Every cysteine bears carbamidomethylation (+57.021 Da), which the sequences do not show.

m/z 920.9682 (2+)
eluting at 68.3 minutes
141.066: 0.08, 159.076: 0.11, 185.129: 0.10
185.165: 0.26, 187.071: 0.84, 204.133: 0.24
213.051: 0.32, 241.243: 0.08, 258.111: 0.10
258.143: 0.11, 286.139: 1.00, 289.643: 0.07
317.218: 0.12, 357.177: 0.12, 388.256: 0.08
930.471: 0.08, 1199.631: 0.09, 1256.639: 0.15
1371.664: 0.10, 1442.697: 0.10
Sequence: GEVIADGPATENGELALGK
Probability: 99%
Calculated mass: 1839.9214 Da
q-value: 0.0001
Residues whose order the peaks leave open: G1-E2, P8-T10, E11-L15, G18-K19
Peak identities: {"a2": 159.076, "int. IA": 185.129, "b2": 187.071, "y2": 204.133, "a3": 258.143, "b3": 286.139, "y3": 317.218, "int. IADG": 357.177, "y4": 388.256, "y9": 930.471, "y12": 1199.631, "y13": 1256.639, "y14": 1371.664, "y15": 1442.697}

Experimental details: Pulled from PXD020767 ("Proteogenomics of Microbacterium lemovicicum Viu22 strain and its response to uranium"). Origin (species): Microbacterium sp. LEw-1055. Protein digestion was performed with trypsin. Data were collected on Q Exactive HF.